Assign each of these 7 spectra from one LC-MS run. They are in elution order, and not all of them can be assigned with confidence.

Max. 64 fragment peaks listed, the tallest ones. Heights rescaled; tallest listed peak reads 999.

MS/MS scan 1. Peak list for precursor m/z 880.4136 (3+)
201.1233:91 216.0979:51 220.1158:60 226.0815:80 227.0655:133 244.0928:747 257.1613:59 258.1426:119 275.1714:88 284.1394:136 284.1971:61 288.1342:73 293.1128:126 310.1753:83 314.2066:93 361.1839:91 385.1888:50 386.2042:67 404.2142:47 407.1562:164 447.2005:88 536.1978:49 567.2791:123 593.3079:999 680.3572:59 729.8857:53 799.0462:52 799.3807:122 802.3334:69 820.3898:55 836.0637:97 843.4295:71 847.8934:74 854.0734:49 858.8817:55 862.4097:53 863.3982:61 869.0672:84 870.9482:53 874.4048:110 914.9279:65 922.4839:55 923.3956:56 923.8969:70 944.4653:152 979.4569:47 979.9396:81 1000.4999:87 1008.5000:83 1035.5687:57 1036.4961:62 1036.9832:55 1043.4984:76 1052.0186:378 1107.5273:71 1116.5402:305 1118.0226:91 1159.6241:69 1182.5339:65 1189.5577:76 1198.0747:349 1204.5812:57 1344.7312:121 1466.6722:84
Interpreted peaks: 275.1714 y2 +QK, 404.2142 y3 +E, 567.2791 y4 +Y, 284.1394 y4^2, 680.3572 y5 +L, 922.4839 y7 +EL, 1035.5687 y8 +I, 843.4295 y13^2, 944.4653 y15^2 +MA, 1008.5000 y16^2 +Q, 1052.0186 y17^2 +S, 1116.5402 y18^2 +E, 1198.0747 y19^2 +Y, 799.0462 y19^3, 244.0928 b2 +DQ, 407.1562 b3 +Y, 536.1978 b4 +E, 802.3334 b13^2, 858.8817 b14^2 +I, 923.3956 b15^2 +E, 979.9396 b16^2 +L, 1036.4961 b17^2 +L, 1118.0226 b18^2 +Y, 1182.5339 b19^2 +E, 257.1613 y2-H2O, 258.1426 y2-NH3, 386.2042 y3-H2O, 1043.4984 y17-NH3^2, 1107.5273 y18-H2O^2, 1189.5577 y19-NH3^2, 226.0815 b2-H2O, 227.0655 b2-NH3, 216.0979 a2, 874.4048 precursor-NH3^3, 293.1128 int(YE), 799.3807 y19^3 13C, 923.8969 b15^2 13C
Match: DQYESQMANNRHEIELLYEQK via the M+1 peak
Posterior probability: 99%
Modified residues: none
Backbone bonds with an ion: 13 of 20
Residues the ladder does not order: D1-Q2, M7-A8, N9-E13, Q20-K21

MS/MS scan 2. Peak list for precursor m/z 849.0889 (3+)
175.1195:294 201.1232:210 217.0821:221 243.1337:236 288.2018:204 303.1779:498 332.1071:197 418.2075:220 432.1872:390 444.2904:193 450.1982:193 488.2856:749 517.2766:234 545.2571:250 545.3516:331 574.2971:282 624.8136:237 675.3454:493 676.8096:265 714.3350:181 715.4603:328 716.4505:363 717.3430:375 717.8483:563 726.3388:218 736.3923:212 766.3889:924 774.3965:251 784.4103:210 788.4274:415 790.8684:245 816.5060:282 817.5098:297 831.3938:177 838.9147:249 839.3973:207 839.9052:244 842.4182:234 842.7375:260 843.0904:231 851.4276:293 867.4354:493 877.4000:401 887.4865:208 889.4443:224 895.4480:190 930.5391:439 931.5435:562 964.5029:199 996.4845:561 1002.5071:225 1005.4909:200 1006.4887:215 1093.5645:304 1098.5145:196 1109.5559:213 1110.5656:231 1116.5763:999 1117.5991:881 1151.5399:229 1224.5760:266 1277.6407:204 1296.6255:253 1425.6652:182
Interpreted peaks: 488.2856 y4, 736.3923 y6 +FT, 851.4276 y7 +D, 964.5029 y8 +I, 1093.5645 y9 +E, 676.8096 b12^2, 726.3388 b13^2 +V, 790.8684 b14^2 +E, 717.3430 b13-H2O^2, 842.7375 precursor-H2O^3, 717.8483 b13-H2O^2 13C
Match: IKYHPDGPEGEEVEIDFTPPFK via the M+1 peak
Posterior probability: 85%
Modified residues: none
Backbone bonds with an ion: 6 of 21
Residues the ladder does not order: I1-E12, F17-T18, P19-K22

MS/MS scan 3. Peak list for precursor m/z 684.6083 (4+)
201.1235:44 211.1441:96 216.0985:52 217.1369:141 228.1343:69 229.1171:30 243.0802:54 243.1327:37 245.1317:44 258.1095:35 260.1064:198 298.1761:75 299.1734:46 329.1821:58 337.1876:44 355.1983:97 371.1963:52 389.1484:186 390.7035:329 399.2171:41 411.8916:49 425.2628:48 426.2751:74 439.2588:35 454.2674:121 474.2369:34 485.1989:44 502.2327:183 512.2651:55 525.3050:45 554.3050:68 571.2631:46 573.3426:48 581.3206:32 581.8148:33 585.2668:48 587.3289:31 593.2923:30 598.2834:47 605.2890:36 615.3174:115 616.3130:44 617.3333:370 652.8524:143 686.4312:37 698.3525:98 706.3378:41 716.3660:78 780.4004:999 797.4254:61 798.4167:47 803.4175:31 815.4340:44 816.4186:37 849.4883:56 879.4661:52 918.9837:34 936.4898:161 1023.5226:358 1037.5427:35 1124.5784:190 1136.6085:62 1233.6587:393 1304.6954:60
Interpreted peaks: 425.2628 y3 +HIR, 554.3050 y4 +E, 780.4004 y6 +PE, 390.7035 y6^2, 879.4661 y7 +V, 936.4898 y8 +G, 1023.5226 y9 +S, 512.2651 y9^2, 1136.6085 y10 +I, 1233.6587 y11 +P, 617.3333 y11^2, 411.8916 y11^3, 1304.6954 y12 +A, 652.8524 y12^2, 260.1064 b2 +MQ, 389.1484 b3 +E, 502.2327 b4 +L, 615.3174 b5 +I, 716.3660 b6 +T, 815.4340 b7 +V, 243.0802 b2-NH3, 698.3525 b6-H2O, 797.4254 b7-H2O, 474.2369 a4, 201.1235 int(TV), 211.1441 int(PI), 216.0985 int(TN), 228.1343 int(NL), 229.1171 int(VE), 243.1327 int(EL), 258.1095 int(QE), 298.1761 int(PIS), 299.1734 int(NLA), 329.1821 int(TNL), 355.1983 int(PISG), 454.2674 int(PISGV)
Match: MQELITVEGTTNLAPISGVPEEHIR via the M+1 peak
Posterior probability: 98%
Modified residues: none
Backbone bonds with an ion: 15 of 24
Residues the ladder does not order: M1-Q2, E8-L13, P20-E21, H23-R25

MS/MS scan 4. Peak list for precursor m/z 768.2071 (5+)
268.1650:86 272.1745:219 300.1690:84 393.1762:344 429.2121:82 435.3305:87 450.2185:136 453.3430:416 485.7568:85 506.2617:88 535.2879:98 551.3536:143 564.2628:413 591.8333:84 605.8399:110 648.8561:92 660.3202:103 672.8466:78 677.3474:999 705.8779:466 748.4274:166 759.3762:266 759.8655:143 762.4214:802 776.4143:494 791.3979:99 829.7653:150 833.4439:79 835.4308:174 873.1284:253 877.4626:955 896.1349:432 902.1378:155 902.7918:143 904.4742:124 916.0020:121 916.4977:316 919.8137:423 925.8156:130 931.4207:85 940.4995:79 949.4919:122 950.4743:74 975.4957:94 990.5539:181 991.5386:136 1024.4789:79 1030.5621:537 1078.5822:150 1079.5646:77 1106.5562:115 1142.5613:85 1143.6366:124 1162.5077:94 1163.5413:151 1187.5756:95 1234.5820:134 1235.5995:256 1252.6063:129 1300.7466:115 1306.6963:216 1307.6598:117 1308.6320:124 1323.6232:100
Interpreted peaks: 450.2185 y4, 564.2628 y5 +N, 677.3474 y6 +L, 776.4143 y7 +V, 877.4626 y8 +T, 990.5539 y9 +I, 833.4439 b8, 485.7568 b9^2 +H, 535.2879 b10^2 +V, 591.8333 b11^2 +L, 648.8561 b12^2 +N, 705.8779 b13^2 +N, 762.4214 b14^2 +L, 835.4308 b23^3, 873.1284 b24^3 +L, 902.1378 b25^3 +S, 925.8156 b26^3 +A, 949.4919 b27^3 +A, 660.3202 y6-NH3
Match: AELPSHVVHVLNNLPTSVHPM[Oxidation]SQLSAAITVLNSESK via the M+1 peak
Posterior probability: 85%
Modified residues: oxidation on M21
Backbone bonds with an ion: 17 of 35
Residues the ladder does not order: A1-V8, P15-Q23, S33-K36

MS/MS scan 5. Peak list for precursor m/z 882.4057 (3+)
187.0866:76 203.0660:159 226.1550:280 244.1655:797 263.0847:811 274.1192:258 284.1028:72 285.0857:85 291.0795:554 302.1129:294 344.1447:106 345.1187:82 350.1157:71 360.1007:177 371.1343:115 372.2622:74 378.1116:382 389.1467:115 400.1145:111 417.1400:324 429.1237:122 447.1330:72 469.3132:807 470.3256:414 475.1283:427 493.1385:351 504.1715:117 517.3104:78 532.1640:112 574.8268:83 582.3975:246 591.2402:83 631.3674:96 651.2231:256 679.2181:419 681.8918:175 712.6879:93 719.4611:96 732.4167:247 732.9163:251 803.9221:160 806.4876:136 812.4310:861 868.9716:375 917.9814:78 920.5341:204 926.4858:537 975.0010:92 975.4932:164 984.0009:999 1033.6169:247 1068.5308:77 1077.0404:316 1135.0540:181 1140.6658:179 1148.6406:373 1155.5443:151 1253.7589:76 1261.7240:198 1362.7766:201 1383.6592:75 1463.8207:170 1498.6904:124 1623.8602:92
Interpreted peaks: 244.1655 y2 +PK, 372.2622 y3 +K, 469.3132 y4 +P, 582.3975 y5 +L, 719.4611 y6 +H, 806.4876 y7 +S, 920.5341 y8 +N, 1033.6169 y9 +L, 517.3104 y9^2, 1148.6406 y10 +D, 574.8268 y10^2, 1261.7240 y11 +L, 631.3674 y11^2, 1362.7766 y12 +T, 681.8918 y12^2, 1463.8207 y13 +T, 732.4167 y13^2, 1623.8602 y14 +C[Carbamidomethyl], 812.4310 y14^2, 868.9716 y15^2 +I, 926.4858 y16^2 +D, 984.0009 y17^2 +D, 1077.0404 y18^2 +W, 291.0795 b2 +C[Pyro-carbamidomethyl]F, 378.1116 b3 +S, 493.1385 b4 +D, 679.2181 b5 +W, 226.1550 y2-H2O, 803.9221 y14-NH3^2, 975.0010 y17-H2O^2, 975.4932 y17-NH3^2, 1068.5308 y18-NH3^2, 360.1007 b3-H2O, 475.1283 b4-H2O, 263.0847 a2, 350.1157 a3, 651.2231 a5, 203.0660 int(SD), 274.1192 int(DW-CO), 302.1129 int(DW), 344.1447 int(DDI), 371.1343 int(SDW-H2O), 389.1467 int(SDW), 417.1400 int(DWD), 504.1715 int(SDWD), 532.1640 int(DWDD), 732.9163 y13^2 13C
Match: C[Pyro-carbamidomethyl]FSDWDDIC[Carbamidomethyl]TTLDLNSHLPKPK
Posterior probability: 75%

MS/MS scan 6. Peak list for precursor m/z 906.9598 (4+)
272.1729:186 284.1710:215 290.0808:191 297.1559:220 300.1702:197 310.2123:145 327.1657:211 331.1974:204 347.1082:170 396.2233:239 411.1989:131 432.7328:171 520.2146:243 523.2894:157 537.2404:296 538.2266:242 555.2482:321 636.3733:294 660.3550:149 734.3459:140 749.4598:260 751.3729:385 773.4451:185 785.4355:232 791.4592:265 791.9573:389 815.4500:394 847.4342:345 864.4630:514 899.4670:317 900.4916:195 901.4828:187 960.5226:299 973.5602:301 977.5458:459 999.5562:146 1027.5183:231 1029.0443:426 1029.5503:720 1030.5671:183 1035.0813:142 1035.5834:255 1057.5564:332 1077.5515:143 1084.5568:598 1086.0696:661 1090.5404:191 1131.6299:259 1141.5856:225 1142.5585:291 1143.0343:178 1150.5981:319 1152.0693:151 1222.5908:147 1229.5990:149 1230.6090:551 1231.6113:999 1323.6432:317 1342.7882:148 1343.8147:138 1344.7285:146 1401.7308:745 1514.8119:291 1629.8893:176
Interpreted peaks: 284.1710 y2 +HK, 785.4355 y7, 899.4670 y8 +N, 1027.5183 y9 +Q, 1084.5568 y10 +G, 1231.6113 y11 +F, 1344.7285 y12 +L, 1401.7308 y13 +G, 1514.8119 y14 +L, 901.4828 y17^2 +SSL, 1029.0443 y20^2 +PSA, 1057.5564 y21^2 +G, 1086.0696 y22^2 +G, 1150.5981 y23^2 +E, 1230.6090 y24^2 +C[Carbamidomethyl], 555.2482 b6, 751.3729 b8 +PV, 864.4630 b9 +I, 977.5458 b10 +L, 1323.6432 b12 +WC[Carbamidomethyl], 1077.5515 y22-NH3^2, 1141.5856 y23-H2O^2, 537.2404 b6-H2O, 538.2266 b6-NH3, 734.3459 b8-NH3, 847.4342 b9-NH3, 960.5226 b10-NH3, 290.0808 int(C[Carbamidomethyl]E), 300.1702 int(LW), 310.2123 int(PVI), 327.1657 int(PGTA), 523.2894 int(PGTAPV), 1029.5503 y20^2 13C
Match: NNPGTAPVILWC[Carbamidomethyl]EGGPSASSLLGLFGQNGPFSLHK via the M+2 peak
Posterior probability: 99%
Modified residues: carbamidomethylation on C12
Backbone bonds with an ion: 19 of 34
Residues the ladder does not order: N1-A6, P7-V8, P16-A18, S19-L21, G29-L33, H34-K35

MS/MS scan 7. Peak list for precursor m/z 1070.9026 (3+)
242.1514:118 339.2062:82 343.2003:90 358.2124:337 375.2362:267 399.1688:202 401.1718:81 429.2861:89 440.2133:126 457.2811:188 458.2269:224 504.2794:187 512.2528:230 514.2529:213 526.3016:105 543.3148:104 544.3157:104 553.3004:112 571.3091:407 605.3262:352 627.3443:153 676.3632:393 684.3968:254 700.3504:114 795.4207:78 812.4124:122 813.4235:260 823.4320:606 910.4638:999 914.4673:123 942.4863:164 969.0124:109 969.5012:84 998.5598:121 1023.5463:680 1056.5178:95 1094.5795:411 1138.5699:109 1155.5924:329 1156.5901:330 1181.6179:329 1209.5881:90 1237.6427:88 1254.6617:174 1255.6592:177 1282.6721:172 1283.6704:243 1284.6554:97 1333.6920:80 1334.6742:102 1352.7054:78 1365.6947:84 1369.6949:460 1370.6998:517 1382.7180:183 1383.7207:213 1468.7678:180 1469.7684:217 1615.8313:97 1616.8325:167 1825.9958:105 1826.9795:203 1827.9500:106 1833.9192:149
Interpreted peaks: 375.2362 y3 +TVR, 504.2794 y4 +E, 605.3262 y5 +T, 676.3632 y6 +A, 823.4320 y7 +F, 910.4638 y8 +S, 1023.5463 y9 +L, 1094.5795 y10 +A, 1181.6179 y11 +S, 1282.6721 y12 +T, 1369.6949 y13 +S, 1468.7678 y14 +V, 1615.8313 y15 +F, 1825.9958 y17 +PL, 242.1514 b3 +GAI, 343.2003 b4 +T, 458.2269 b5 +D, 571.3091 b6 +I, 684.3968 b7 +L, 942.4863 b9 +EE, 1056.5178 b10 +N, 1155.5924 b11 +V, 1254.6617 b12 +V, 1382.7180 b13 +Q, 358.2124 y3-NH3, 969.0124 y18-NH3^2, 440.2133 b5-H2O, 553.3004 b6-H2O, 795.4207 b8-H2O, 1138.5699 b11-NH3, 1237.6427 b12-NH3, 1365.6947 b13-NH3, 543.3148 a6, 339.2062 int(QPL), 457.2811 int(PLFV), 544.3157 int(PLFVS), 1156.5901 b11 13C, 1255.6592 b12 13C, 1283.6704 y12 13C, 1370.6998 y13 13C, 1383.7207 b13 13C, 1469.7684 y14 13C, 1616.8325 y15 13C
Match: GAITDILEENVVQPLFVSTSALSFATETVR via the M+3 peak
Posterior probability: 99%
Modified residues: none
Backbone bonds with an ion: 23 of 29
Residues the ladder does not order: G1-I3, P14-L15, T28-R30

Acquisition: The sample under study is from Psylliodes chrysocephalus. Recorded for this sample: material: whole body, adult females (pool of 4). The digest was prepared with trypsin. The fragmentation method was HCD, and the measurements were made on Q Exactive.